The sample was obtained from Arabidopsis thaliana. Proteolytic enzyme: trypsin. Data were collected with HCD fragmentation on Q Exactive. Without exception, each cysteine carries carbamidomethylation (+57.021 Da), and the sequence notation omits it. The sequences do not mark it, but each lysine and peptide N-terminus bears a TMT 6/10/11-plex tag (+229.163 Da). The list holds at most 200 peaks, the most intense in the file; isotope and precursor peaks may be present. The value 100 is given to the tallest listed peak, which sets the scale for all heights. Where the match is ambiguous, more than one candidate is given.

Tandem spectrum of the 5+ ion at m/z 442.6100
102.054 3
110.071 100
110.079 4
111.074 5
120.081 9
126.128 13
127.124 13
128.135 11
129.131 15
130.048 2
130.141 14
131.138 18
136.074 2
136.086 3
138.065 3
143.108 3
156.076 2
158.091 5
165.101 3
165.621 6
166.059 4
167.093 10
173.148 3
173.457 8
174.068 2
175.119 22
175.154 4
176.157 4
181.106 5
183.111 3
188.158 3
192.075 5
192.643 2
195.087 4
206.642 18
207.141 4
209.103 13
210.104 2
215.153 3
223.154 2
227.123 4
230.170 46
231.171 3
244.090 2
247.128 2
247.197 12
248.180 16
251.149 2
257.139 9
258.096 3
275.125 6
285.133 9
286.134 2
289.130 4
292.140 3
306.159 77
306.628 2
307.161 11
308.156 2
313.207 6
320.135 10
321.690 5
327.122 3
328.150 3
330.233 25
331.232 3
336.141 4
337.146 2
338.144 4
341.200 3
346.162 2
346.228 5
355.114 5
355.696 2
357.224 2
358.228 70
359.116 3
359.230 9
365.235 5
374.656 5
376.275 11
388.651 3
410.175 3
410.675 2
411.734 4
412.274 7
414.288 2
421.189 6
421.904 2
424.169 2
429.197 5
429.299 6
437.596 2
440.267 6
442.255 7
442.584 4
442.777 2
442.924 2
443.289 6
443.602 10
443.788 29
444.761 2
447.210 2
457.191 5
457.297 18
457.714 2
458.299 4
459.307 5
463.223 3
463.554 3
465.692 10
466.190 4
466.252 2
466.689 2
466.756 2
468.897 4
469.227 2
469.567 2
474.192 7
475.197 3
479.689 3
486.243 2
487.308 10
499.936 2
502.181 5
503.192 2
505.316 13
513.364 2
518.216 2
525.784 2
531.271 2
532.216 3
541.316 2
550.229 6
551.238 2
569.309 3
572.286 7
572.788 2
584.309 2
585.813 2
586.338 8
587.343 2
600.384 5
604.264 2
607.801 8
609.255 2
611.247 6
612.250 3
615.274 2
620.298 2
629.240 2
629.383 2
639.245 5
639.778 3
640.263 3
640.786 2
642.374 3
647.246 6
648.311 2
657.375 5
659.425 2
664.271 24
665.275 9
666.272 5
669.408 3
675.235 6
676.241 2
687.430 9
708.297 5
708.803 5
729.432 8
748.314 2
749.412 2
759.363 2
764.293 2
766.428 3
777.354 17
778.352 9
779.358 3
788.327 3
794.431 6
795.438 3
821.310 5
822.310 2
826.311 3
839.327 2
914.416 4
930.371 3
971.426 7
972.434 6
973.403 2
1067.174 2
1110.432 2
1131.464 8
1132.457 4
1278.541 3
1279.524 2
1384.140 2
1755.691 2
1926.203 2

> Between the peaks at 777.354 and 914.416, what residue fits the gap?
Measured gap 137.062 versus residue mass 137.059: a match to histidine (H).

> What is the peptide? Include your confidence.
1. QVEAHHFCGHINEDMR [99%]

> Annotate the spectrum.
110.071: Imm-H; 306.159: y2; 358.228: b1; 230.170: tag ion; 330.233: a1; 664.271: y5; 175.119: y1; 457.297: b2; 131.138: tag reporter; 777.354: y6; 129.131: tag reporter; 130.141: tag reporter; 127.124: tag reporter; 209.103: internal AH; 126.128: tag reporter; 307.161: y2 iso1; 128.135: tag reporter; 167.093: internal GH-CO; 320.135: internal EAH-H2O; 359.230: b1 iso1; 257.139: internal HF-CO; 285.133: internal HF; 665.275: y5 iso1; 120.081: Imm-F; 778.352: y6 iso1; 586.338: b3; 1131.464: y9; 971.426: y8; 647.246: y5-NH3; 794.431: b5; 440.267: b2-NH3; 421.189: y3; 550.229: y4; 275.125: internal HH; 429.299: a2; 972.434: y8 iso1; 158.091: y1-NH3; 666.272: y5 iso2; 708.297: y11++; 657.375: b4; 181.106: internal AH-CO; 111.074: Imm-H iso1; 708.803: y11++ iso1; 458.299: b2 iso1; 289.130: y2-NH3; 195.087: internal GH; 338.144: internal EAH; 914.416: y7; 569.309: b3-NH3; 102.054: Imm-E; 779.358: y6 iso2; 639.778: y10++; 795.438: b5 iso1; 532.216: y4-H2O; 231.171: tag ion iso1; 1278.541: y10; 551.238: y4 iso1; 251.149: internal HI; 587.343: b3 iso1; 244.090: internal NE; 346.162: internal AHH; 286.134: internal HF iso1; 518.216: y12+++; 648.311: b9++; 457.714: y7++; 223.154: internal HI-CO; 247.128: internal HH-CO; 629.383: a4; 466.252: b6++; 531.271: b7-NH3++; 210.104: internal AH iso1